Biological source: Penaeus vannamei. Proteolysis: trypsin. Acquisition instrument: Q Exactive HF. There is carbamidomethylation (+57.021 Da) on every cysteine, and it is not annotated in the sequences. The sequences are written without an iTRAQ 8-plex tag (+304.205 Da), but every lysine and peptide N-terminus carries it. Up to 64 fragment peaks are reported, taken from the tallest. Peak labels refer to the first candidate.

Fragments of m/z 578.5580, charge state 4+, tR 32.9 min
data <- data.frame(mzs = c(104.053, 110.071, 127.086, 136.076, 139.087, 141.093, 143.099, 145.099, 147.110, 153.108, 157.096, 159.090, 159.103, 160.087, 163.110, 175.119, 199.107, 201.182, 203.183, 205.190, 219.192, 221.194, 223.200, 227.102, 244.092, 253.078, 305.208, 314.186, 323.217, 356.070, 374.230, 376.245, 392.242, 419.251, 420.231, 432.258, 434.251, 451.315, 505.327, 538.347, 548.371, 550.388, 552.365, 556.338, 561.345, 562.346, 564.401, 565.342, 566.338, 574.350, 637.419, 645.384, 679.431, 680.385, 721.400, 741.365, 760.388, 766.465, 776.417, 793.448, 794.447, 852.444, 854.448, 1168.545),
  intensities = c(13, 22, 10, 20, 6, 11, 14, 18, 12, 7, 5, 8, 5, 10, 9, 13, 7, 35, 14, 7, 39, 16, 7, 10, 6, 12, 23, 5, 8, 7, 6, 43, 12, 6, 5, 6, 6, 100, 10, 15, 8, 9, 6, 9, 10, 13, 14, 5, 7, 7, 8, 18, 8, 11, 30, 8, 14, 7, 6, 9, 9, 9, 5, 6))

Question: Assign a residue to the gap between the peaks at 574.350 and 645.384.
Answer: Gap: 71.034 | Match: alanine (A) | Residue mass: 71.037

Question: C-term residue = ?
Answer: K, that is, lysine.

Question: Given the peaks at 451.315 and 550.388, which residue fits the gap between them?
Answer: gap=99.073; residue=valine (V); residue mass=99.068

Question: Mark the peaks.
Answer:
- 110.071: immonium H
- 136.076: immonium Y
- 376.245: b1
- 451.315: y1
- 550.388: y2
- 556.338: b3-H2O
- 574.350: b3
- 645.384: b4
- 760.388: y10++
- 794.447: y4

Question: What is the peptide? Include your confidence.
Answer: APTAFPEYAHQEDVK (99%)

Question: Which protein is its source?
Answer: Serpin 3 (A0A0A0U6U7), residues 25 to 39 (shared; other genes: 1).

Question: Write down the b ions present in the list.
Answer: b1, b3 and b4.

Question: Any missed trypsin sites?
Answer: No site was missed.